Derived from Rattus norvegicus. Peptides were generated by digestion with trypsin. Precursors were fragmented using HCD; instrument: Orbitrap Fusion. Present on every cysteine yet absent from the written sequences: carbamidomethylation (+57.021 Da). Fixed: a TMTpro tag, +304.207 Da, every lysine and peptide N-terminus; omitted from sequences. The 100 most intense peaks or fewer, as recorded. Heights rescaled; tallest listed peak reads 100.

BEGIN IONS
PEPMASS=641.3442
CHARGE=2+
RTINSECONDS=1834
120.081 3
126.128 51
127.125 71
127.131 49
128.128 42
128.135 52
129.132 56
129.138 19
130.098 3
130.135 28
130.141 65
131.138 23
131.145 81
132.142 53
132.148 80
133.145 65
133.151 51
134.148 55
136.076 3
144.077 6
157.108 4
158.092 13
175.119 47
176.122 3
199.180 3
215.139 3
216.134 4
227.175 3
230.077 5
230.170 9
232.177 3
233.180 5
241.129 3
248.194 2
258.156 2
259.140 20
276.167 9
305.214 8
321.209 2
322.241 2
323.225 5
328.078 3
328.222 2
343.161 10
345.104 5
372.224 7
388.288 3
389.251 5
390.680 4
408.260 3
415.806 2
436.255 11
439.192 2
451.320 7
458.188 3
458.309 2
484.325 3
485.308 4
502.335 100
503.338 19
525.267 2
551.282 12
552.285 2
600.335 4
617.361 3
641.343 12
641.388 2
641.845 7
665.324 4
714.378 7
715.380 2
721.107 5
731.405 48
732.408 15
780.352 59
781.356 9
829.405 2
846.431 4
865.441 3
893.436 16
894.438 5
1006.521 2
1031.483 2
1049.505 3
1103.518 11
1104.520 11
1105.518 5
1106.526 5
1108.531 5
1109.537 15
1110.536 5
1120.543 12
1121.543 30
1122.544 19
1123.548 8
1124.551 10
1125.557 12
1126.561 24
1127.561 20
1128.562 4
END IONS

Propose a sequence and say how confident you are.
MDNDLITR (confidence 99%)

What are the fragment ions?
175.119,y1 +R
276.167,y2 +T
389.251,y3 +I
502.335,y4 +L
617.361,y5 +D
731.405,y6 +N
846.431,y7 +D
436.255,b1 +M
551.282,b2 +D
665.324,b3 +N
780.352,b4 +D
893.436,b5 +L
1006.521,b6 +I
157.108,y1-H2O
158.092,y1-NH3
258.156,y2-H2O
259.140,y2-NH3
372.224,y3-NH3
484.325,y4-H2O
485.308,y4-NH3
600.335,y5-NH3
714.378,y6-NH3
829.405,y7-NH3
408.260,a1
865.441,a5
641.343,p++
199.180,internal LI-CO
215.139,internal IT
227.175,internal LI
230.077,internal DN
328.222,internal LIT
343.161,internal NDL
345.104,internal DND
458.188,internal DNDL
305.214,whole tag
126.128,reporter ion
127.125,reporter ion
127.131,reporter ion
128.128,reporter ion
128.135,reporter ion
129.132,reporter ion
129.138,reporter ion
130.135,reporter ion
130.141,reporter ion
131.138,reporter ion
131.145,reporter ion
132.142,reporter ion
132.148,reporter ion
133.145,reporter ion
133.151,reporter ion
134.148,reporter ion
176.122,y1 M+1
503.338,y4 M+1
552.285,b2 M+1
641.845,p++ M+1
715.380,y6-NH3 M+1
732.408,y6 M+1
781.356,b4 M+1
894.438,b5 M+1

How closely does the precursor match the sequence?
The calculated m/z is 641.3432, so the error is +1.5 ppm.

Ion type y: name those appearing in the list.
y1, y2, y3, y4, y5, y6 and y7.

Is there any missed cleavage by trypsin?
Zero missed sites.

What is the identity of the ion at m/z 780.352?
m/z 780.352: b4, the first 4 residues (MDND), charge 1+.